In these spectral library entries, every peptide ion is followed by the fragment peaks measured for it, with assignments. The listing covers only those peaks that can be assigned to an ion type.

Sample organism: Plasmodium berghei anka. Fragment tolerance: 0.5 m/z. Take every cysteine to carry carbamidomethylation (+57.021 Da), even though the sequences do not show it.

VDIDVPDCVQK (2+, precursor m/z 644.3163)
147.1 184 y1
187.2 320 a2
215.1 457 b2
257.1 85 y2-H2O
258.1 143 y2-NH3
275.2 113 y2
328.1 112 b3
415.2 80 a4
443.1 230 b4
534.2 184 y4
649.2 76 y5
746.2 999 y6
747.3 255 y6 13C
845.2 173 y7
846.2 82 y7 13C
960.3 247 y8
1073.4 79 y9
Probability: 99%

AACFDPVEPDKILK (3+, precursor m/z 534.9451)
143.1 353 b2
147.2 278 y1
187.1 155 y3++
260.2 233 y2
303.1 285 b3
357.2 283 y6++
487.7 166 y12+++
501.2 214 y4
519.9 838 y9++
547.1 182 b5-H2O
565.2 276 b5
577.4 267 y10++
713.3 999 y6
714.3 467 y6 13C
730.9 152 y12++
761.3 129 b7
842.4 448 y7
843.3 182 y7 13C
941.5 146 y8
1038.4 539 y9
1039.5 259 y9 13C
1153.6 191 y10
Probability: 99%